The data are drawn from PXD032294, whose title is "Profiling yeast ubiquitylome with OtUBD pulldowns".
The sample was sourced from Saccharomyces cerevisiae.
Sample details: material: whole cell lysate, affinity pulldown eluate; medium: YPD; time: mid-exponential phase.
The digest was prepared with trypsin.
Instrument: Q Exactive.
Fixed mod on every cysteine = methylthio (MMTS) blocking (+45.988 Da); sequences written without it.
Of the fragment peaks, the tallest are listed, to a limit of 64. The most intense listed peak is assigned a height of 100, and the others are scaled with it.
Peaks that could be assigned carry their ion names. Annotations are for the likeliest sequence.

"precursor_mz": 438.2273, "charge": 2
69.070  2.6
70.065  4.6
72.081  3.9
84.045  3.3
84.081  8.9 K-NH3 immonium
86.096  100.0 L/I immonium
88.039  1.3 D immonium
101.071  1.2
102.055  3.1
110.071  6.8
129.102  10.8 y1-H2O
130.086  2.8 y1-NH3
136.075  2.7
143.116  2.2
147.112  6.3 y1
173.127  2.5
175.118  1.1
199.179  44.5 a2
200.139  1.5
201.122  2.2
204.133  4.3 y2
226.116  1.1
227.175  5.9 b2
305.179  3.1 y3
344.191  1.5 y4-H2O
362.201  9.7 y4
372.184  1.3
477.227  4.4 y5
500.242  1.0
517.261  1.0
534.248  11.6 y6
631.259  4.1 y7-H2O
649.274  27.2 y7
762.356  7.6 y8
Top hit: IIDGN(+0.98)GTGK
Confidence in the match: 0.99
Modifications: deamidation on N5; Chemical formula: C36H62N10O15; Calculated mass: 874.4396 Da; Explained intensity: 86%; Protein's organism: Saccharomyces cerevisiae; Neutral mass: 874.440 Da; Residues the ladder does not order: none